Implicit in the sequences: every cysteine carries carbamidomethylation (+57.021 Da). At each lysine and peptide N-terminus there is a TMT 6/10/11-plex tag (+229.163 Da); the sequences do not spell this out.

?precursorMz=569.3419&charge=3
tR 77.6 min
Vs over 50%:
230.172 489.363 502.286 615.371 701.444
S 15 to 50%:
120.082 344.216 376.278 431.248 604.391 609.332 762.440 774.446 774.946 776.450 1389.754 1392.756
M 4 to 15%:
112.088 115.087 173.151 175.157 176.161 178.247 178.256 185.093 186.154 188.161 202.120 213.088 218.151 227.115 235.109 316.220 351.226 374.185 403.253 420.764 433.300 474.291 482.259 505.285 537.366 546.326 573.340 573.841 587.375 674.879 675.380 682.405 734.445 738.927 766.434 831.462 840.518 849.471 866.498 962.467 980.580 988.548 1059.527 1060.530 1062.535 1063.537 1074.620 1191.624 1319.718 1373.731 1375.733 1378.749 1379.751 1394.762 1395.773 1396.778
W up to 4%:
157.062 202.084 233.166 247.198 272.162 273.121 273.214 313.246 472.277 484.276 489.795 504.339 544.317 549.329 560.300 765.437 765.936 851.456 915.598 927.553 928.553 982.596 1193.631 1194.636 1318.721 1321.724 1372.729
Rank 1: NSALFSRPDLK
Certainty: 0.99
Modified residues: only the fixed ones
Calculated monoisotopic mass: 1704.9928 Da
Precursor error: +6.5 ppm
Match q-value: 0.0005
Protein match: ABC-2 type transporter (Dhaf_2116, B8FS14)
Identified fragments: 112.088 imm R-NH3, 120.082 imm F, 185.093 int(PD-CO), 213.088 int(PD), 230.172 cleaved tag, 235.109 int(FS), 272.162 int(SAL), 316.220 a(1), 344.216 b(1), 351.226 y(4) 2+, 376.278 y(1), 403.253 a(2), 420.764 y(5)-NH3 2+, 431.248 b(2), 474.291 a(3), 484.276 b(3)-H2O, 489.363 y(2), 502.286 b(3), 546.326 y(7) 2+, 587.375 a(4), 604.391 y(3), 609.332 b(9) 2+, 615.371 b(4), 701.444 y(4), 734.445 a(5), 762.440 b(5), 831.462 b(6)-H2O, 840.518 y(5)-NH3, 849.471 b(6), 927.553 y(6)-NH3, 928.553 y(6)-NH3 isotope, 988.548 b(7)-NH3, 1074.620 y(7)-NH3

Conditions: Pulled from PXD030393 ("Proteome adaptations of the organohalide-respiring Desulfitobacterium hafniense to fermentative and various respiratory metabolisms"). The material is from Desulfitobacterium hafniense DCB-2. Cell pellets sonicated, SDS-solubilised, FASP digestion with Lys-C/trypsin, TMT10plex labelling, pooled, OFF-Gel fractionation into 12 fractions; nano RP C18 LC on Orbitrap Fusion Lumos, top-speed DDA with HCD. Sample details: strain: DCB-2; material: cells; extract: OFF-Gel peptide fraction; fraction: 12. The proteins were cleaved with trypsin. The measurements used Orbitrap Fusion Lumos as the mass spectrometer and HCD for fragmentation.